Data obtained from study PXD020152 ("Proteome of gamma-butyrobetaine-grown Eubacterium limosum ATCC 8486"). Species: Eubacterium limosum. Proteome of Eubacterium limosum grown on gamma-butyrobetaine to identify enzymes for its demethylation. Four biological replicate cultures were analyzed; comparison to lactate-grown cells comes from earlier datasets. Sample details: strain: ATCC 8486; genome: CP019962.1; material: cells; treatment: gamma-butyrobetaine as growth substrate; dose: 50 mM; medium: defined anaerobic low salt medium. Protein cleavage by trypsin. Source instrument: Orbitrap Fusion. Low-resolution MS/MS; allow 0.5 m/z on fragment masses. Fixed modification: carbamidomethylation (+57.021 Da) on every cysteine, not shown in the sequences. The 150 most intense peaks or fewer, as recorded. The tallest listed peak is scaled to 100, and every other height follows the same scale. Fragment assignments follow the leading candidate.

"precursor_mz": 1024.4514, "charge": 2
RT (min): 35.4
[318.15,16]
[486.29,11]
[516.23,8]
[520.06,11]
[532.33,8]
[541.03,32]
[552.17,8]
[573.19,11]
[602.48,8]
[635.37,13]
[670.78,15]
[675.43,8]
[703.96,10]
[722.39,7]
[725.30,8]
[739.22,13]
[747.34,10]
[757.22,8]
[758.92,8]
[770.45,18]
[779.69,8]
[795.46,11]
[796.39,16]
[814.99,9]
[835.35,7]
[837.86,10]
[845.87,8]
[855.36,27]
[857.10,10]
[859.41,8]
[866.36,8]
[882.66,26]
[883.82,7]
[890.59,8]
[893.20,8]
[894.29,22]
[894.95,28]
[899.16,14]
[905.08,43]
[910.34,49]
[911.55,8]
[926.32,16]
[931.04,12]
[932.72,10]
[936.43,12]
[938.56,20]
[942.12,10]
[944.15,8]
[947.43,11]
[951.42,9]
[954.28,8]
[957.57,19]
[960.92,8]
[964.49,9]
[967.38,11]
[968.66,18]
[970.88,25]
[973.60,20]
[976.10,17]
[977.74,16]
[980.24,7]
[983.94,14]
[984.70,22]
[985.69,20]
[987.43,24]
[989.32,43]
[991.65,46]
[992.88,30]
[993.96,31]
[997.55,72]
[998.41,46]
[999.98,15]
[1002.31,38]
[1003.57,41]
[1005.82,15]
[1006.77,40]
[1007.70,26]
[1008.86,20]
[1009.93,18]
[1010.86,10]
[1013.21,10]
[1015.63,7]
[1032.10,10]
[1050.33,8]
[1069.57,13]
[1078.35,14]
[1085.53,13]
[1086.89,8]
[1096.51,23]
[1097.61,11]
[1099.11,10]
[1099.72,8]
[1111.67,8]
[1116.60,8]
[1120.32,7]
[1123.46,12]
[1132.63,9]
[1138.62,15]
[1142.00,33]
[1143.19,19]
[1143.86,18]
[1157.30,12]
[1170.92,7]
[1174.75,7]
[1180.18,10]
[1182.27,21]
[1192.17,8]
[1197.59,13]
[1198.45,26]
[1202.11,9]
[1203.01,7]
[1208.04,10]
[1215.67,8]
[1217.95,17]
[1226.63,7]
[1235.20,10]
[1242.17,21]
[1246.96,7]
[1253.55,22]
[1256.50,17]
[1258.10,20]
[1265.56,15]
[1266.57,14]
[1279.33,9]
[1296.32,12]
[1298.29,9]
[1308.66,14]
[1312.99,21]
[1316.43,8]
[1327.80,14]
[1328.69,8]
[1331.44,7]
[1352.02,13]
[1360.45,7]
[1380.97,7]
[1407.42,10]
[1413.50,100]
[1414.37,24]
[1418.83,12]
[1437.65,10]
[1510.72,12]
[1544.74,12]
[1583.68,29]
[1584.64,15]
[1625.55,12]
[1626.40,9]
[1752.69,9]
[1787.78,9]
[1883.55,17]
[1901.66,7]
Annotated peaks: [(795.46, "y6"), (910.34, "y7 +D"), (1096.51, "y8 +W"), (1197.59, "y9 +T"), (1413.50, "y11 +SE"), (1583.68, "y13 +GI"), (1787.78, "y15 +GF"), (318.15, "b3 +MEG"), (635.37, "b6 +FGI"), (722.39, "b7 +S"), (1138.62, "b10 +ETW"), (1253.55, "b11 +D"), (1510.72, "b13 +EQ"), (1625.55, "b14 +D"), (1901.66, "b16 +YL"), (1120.32, "b10-H2O"), (1015.63, "precursor-H2O^2+"), (1097.61, "y8 isotope"), (1414.37, "y11 isotope"), (1584.64, "y13 isotope"), (1626.40, "b14 isotope")]
Candidate: MEGFGISETWDEQDYLK
Confidence: very strong, 99%
PTMs: none; Formula: C91H130N20O32S; Calculated monoisotopic mass: 2046.8881 Da; Explained intensity: 17%; Bond coverage: 12 of 16; Neutral mass: 2046.888 Da